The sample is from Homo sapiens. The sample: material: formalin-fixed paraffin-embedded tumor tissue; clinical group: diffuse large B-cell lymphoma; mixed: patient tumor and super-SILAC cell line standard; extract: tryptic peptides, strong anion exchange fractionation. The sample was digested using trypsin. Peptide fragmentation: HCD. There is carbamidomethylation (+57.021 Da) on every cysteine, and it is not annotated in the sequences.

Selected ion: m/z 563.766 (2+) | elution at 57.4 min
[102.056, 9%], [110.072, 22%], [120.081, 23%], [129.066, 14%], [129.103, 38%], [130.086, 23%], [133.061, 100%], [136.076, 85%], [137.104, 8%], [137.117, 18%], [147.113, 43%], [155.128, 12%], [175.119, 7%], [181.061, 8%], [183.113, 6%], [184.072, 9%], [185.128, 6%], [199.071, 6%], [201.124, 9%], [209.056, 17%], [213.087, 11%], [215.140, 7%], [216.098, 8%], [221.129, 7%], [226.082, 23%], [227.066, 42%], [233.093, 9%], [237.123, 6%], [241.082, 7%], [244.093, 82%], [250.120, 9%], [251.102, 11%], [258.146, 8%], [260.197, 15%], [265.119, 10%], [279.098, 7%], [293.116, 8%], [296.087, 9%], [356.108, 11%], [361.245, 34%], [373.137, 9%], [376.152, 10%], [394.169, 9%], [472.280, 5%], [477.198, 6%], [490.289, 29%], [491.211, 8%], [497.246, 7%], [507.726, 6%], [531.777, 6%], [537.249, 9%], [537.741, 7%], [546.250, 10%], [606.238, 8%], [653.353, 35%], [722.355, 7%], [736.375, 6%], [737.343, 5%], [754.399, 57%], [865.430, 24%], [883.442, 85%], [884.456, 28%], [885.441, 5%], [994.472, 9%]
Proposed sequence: N[+0.9840]QETYETLK [85%]; alternatively NQ[+0.9840]ETYETLK [15%]
The site of the modification is ambiguous.
Mods: deamidation on N1
Theoretical neutral mass: 1125.5190 Da
Matched intensity: 60%
Bond coverage: 7 of 8
Source protein: High affinity immunoglobulin epsilon receptor subunit gamma (FCER1G, P30273)
Protein's organism: Homo sapiens
Measured neutral mass: 1125.517 Da
Fragment annotation (best match): 102.056 is immonium E; 129.103 is y1-H2O; 130.086 is y1-NH3; 136.076 is immonium Y; 147.113 is y1; 215.140 is int. TL; 216.098 is a2; 226.082 is b2-H2O; 227.066 is b2-NH3; 237.123 is int. TY-CO; 244.093 is b2; 260.197 is y2; 265.119 is int. TY; 293.116 is int. YE; 356.108 is b3-NH3; 361.245 is y3; 373.137 is b3; 472.280 is y4-H2O; 490.289 is y4; 497.246 is y8-H2O++; 653.353 is y5; 754.399 is y6; 865.430 is y7-H2O; 883.442 is y7; 994.472 is y8-NH3